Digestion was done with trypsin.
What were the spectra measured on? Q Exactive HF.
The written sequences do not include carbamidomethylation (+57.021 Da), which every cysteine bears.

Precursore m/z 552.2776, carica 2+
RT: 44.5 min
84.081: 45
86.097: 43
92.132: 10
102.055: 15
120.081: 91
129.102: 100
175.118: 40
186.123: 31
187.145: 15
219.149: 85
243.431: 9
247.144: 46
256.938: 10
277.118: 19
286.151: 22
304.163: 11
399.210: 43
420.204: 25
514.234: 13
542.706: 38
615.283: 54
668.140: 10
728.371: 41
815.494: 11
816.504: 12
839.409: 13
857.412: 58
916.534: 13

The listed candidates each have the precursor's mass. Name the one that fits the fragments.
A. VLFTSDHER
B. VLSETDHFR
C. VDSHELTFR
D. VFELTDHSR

The answer is D, VFELTDHSR.

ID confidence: almost certain, 99%
Annotation:
m/z 175.118: y1
m/z 399.210: y3
m/z 514.234: y4
m/z 615.283: y5
m/z 728.371: y6
m/z 857.412: y7
m/z 247.144: b2
m/z 839.409: y7-H2O
m/z 420.204: y7-H2O^2+
m/z 219.149: a2
m/z 277.118: int(FE)
m/z 86.097: imm(L/I)
m/z 102.055: imm(E)
m/z 120.081: imm(F)